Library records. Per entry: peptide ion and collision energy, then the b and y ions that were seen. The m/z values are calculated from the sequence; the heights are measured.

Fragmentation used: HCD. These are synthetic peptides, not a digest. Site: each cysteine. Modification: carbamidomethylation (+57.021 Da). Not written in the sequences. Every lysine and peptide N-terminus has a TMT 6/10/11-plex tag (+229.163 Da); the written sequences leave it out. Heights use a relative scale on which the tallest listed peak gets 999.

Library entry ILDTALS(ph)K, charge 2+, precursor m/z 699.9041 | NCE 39
343.254;959 [b1]
376.276;619 [y1]
456.338;350 [b2]
571.365;999 [b3]
672.413;330 [b4]
743.450;330 [b5]
856.534;160 [b6]

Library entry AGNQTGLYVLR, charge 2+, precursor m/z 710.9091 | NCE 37
175.119;999 [y1]
288.203;140 [y2]
301.207;330 [b1]
358.229;120 [b2]
387.271;80 [y3]
472.272;210 [b3]
550.335;90 [y4]
600.330;230 [b4]
663.419;40 [y5]
701.378;170 [b5]
720.440;180 [y6]
758.399;799 [b6]
821.488;200 [y7]
871.484;959 [b7]
949.547;110 [y8]
1034.547;629 [b8]
1063.589;100 [y9]
1120.611;450 [y10]
1133.615;300 [b9]
1246.699;240 [b10]

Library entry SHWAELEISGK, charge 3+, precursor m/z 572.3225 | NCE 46
227.634;50 [b2++]
317.202;220 [b1]
320.674;350 [b3++]
356.192;330 [b4++]
376.276;140 [y1]
420.714;220 [b5++]
433.297;240 [y2]
454.261;999 [b2]
477.256;10 [b6++]
520.329;470 [y3]
633.413;120 [y4]
640.340;130 [b3]
711.378;110 [b4]
762.456;40 [y5]
840.420;100 [b5]
875.540;10 [y6]
953.504;10 [b6]